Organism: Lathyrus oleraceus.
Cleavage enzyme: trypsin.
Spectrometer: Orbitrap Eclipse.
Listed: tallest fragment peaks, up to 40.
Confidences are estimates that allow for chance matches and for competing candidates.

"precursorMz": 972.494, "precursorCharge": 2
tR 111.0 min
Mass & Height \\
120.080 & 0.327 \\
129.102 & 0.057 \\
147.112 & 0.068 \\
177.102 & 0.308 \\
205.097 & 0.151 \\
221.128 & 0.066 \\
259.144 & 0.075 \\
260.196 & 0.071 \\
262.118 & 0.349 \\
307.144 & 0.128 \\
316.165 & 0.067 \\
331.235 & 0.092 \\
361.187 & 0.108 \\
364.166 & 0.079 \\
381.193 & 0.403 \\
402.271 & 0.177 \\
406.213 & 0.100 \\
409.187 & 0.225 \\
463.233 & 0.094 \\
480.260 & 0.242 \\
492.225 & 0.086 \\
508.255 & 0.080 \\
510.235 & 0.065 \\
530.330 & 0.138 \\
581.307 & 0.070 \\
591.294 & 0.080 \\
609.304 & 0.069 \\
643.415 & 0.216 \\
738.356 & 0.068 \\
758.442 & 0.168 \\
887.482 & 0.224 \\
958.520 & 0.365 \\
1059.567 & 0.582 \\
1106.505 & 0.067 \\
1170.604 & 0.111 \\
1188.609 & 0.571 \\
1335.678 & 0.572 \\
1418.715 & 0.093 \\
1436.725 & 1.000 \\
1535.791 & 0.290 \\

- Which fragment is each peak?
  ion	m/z
y1	147.112
y2	260.196
y3	331.235
y4	402.271
y5	530.330
y6	643.415
y7	758.442
y8	887.482
y9	958.520
y10	1059.567
y11	1188.609
y12	1335.678
y13	1436.725
y14	1535.791
b2	205.097
b3	262.118
b4	409.187
b5	508.255
b6	609.304
y1-H2O	129.102
y11-H2O	1170.604
y13-H2O	1418.715
b6-H2O	591.294
b7-H2O	738.356
a2	177.102
a4	381.193
a5	480.260
a6	581.307
F immonium	120.080

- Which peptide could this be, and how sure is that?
  GFGFVTFETAEDLQAALK [firm, 99%]

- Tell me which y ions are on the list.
  y1, y2, y3, y4, y5, y6, y7, y8, y9, y10, y11, y12, y13 and y14.

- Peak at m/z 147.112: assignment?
  m/z: 147.112 | Ion: y1 | Description: the last residue (K), charge 1+

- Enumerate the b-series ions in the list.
  b2, b3, b4, b5 and b6.